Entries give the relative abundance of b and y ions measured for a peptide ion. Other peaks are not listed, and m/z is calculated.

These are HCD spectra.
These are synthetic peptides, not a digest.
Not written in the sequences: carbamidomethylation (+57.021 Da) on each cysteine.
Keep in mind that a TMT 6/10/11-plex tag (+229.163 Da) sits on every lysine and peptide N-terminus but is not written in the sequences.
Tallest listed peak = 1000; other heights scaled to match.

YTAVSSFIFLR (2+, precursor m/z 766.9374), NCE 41
175.119 : 1000 "y1"
288.203 : 130 "y2"
393.234 : 440 "b1"
435.271 : 90 "y3"
494.281 : 320 "b2"
548.355 : 60 "y4"
565.318 : 610 "b3"
664.387 : 360 "b4"
695.424 : 60 "y5"
751.419 : 260 "b5"
782.456 : 70 "y6"
838.451 : 410 "b6"
869.488 : 130 "y7"
985.519 : 230 "b7"
1039.594 : 120 "y9"
1098.603 : 90 "b8"
1140.641 : 180 "y10"
1245.672 : 10 "b9"
1358.756 : 60 "b10"

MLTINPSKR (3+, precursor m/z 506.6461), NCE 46
175.119 : 1000 "y1"
361.211 : 520 "b1"
474.295 : 530 "b2"
575.342 : 560 "b3"
579.364 : 60 "y8²⁺"
688.427 : 130 "b4"
716.462 : 100 "y4"
802.469 : 70 "b5"
830.505 : 90 "y5"
1044.636 : 90 "y7"

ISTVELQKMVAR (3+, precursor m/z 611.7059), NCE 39
175.119 : 1000 "y1"
246.156 : 125 "y2"
343.254 : 625 "b1"
345.224 : 83 "y3"
417.265 : 42 "y5²⁺"
430.286 : 167 "b2"
476.265 : 167 "y4"
481.294 : 83 "y6²⁺"
531.334 : 417 "b3"
537.836 : 583 "y7²⁺"
602.358 : 167 "y8²⁺"
630.402 : 333 "b4"
651.892 : 83 "y9²⁺"
679.426 : 583 "b8²⁺"
744.947 : 542 "b9²⁺"
745.932 : 958 "y11²⁺"
759.445 : 625 "b5"
794.481 : 292 "b10²⁺"
829.999 : 375 "b11²⁺"
833.523 : 83 "y5"
872.529 : 167 "b6"
961.581 : 125 "y6"
1000.588 : 83 "b7"
1074.666 : 83 "y7"
1203.708 : 83 "y8"

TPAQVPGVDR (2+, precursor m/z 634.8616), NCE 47
175.119 : 1000 "y1"
290.146 : 60 "y2"
331.218 : 540 "b1"
389.214 : 20 "y3"
446.236 : 30 "y4"
499.308 : 200 "b3"
543.289 : 300 "y5"
627.366 : 260 "b4"
642.357 : 50 "y6"
726.435 : 40 "b5"
770.416 : 20 "y7"
841.453 : 40 "y8"
938.505 : 140 "y9"

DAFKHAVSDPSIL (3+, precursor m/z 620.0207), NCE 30
132.102 : 70 "y1"
245.186 : 110 "y2"
345.197 : 70 "b1"
429.271 : 80 "y4"
460.784 : 70 "b4²⁺"
529.313 : 180 "b5²⁺"
564.832 : 190 "b6²⁺"
614.366 : 380 "b7²⁺"
657.882 : 130 "b8²⁺"
715.396 : 1000 "b9²⁺"
757.432 : 20 "y12²⁺"
763.922 : 40 "b10²⁺"
807.438 : 400 "b11²⁺"
863.980 : 30 "b12²⁺"

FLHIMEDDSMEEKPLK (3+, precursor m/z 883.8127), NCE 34
376.276 : 526 "y1"
377.239 : 737 "b1"
472.339 : 474 "y4²⁺"
490.323 : 737 "b2"
536.860 : 368 "y5²⁺"
586.413 : 1000 "y3"
601.381 : 158 "y6²⁺"
627.382 : 790 "b3"
666.902 : 53 "y7²⁺"
710.418 : 947 "y8²⁺"
740.466 : 421 "b4"
767.931 : 421 "y9²⁺"
825.445 : 105 "y10²⁺"
871.506 : 158 "b5"
889.966 : 211 "y11²⁺"
943.670 : 105 "y4"
955.486 : 684 "y12²⁺"
1000.549 : 105 "b6"
1012.028 : 368 "y13²⁺"
1032.513 : 368 "b13²⁺"
1072.713 : 53 "y5"
1080.558 : 368 "y14²⁺"
1081.039 : 421 "b14²⁺"
1115.576 : 158 "b7"
1137.100 : 158 "y15²⁺"
1137.581 : 263 "b15²⁺"
1230.603 : 263 "b8"
1706.760 : 53 "b12"

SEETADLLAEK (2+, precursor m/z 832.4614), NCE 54
317.202 : 710 "b1"
376.276 : 370 "y1"
446.245 : 680 "b2"
505.318 : 60 "y2"
575.287 : 680 "b3"
576.355 : 140 "y3"
676.335 : 340 "b4"
689.440 : 60 "y4"
747.372 : 170 "b5"
862.399 : 1000 "b6"

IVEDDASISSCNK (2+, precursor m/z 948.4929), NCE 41
343.254 : 1000 "b1"
376.276 : 380 "y1"
442.323 : 370 "b2"
490.319 : 200 "y2"
571.365 : 220 "b3"
650.349 : 150 "y3"
686.392 : 320 "b4"
737.381 : 180 "y4"
801.419 : 630 "b5"
824.413 : 310 "y5"
872.456 : 220 "b6"
937.497 : 70 "y6"
959.488 : 240 "b7"
1024.529 : 80 "y7"
1072.572 : 50 "b8"
1095.567 : 110 "y8"
1159.604 : 30 "b9"
1210.594 : 50 "y9"
1325.620 : 20 "y10"
1553.731 : 20 "y12"

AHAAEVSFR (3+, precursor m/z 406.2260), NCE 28
175.119 : 120 "y1"
205.113 : 10 "y3²⁺"
219.637 : 1000 "b2²⁺"
254.648 : 30 "y4²⁺"
255.155 : 940 "b3²⁺"
290.674 : 510 "b4²⁺"
301.207 : 150 "b1"
322.187 : 70 "y2"
354.687 : 20 "y6²⁺"
355.195 : 490 "b5²⁺"
404.729 : 60 "b6²⁺"
409.219 : 480 "y3"
438.266 : 810 "b2"
448.245 : 20 "b7²⁺"
458.735 : 10 "y8²⁺"
508.288 : 430 "y4"
509.303 : 220 "b3"
580.340 : 50 "b4"
637.330 : 430 "y5"
708.367 : 290 "y6"
709.383 : 160 "b5"
779.405 : 60 "y7"

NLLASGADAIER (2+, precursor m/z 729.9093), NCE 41
175.119 : 740 "y1"
304.162 : 90 "y2"
344.213 : 870 "b1"
417.246 : 50 "y3"
457.297 : 590 "b2"
488.283 : 1000 "y4"
570.381 : 460 "b3"
603.310 : 50 "y5"
641.418 : 300 "b4"
674.347 : 20 "y6"
728.450 : 110 "b5"
731.368 : 80 "y7"
785.472 : 130 "b6"
818.400 : 130 "y8"
856.509 : 70 "b7"
889.437 : 220 "y9"
971.536 : 380 "b8"
1002.521 : 180 "y10"
1042.573 : 130 "b9"
1115.605 : 110 "y11"

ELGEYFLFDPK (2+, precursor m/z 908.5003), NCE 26
359.213 : 40 "b1"
376.276 : 10 "y1"
472.297 : 40 "b2"
473.328 : 1000 "y2"
529.318 : 10 "b3"
588.355 : 40 "y3"
658.361 : 50 "b4"
735.424 : 20 "y4"
821.424 : 40 "b5"
848.508 : 20 "y5"
968.493 : 40 "b6"
995.576 : 20 "y6"
1081.577 : 40 "b7"
1158.640 : 10 "y7"
1228.645 : 20 "b8"
1343.672 : 350 "b9"

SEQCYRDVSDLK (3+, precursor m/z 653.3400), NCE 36
317.202 : 80 "b1"
376.276 : 250 "y1"
446.245 : 160 "b2"
489.360 : 740 "y2"
527.253 : 110 "b6²⁺"
531.311 : 20 "y7²⁺"
574.303 : 190 "b3"
584.766 : 320 "b7²⁺"
604.387 : 140 "y3"
612.843 : 50 "y8²⁺"
634.301 : 40 "b8²⁺"
677.817 : 40 "b9²⁺"
691.419 : 370 "y4"
692.858 : 40 "y9²⁺"
734.334 : 220 "b4"
735.330 : 1000 "b10²⁺"
756.888 : 140 "y10²⁺"
790.487 : 170 "y5"
791.872 : 60 "b11²⁺"
821.409 : 60 "y11²⁺"
897.397 : 90 "b5"
905.514 : 160 "y6"
1168.525 : 30 "b7"
1469.653 : 40 "b10"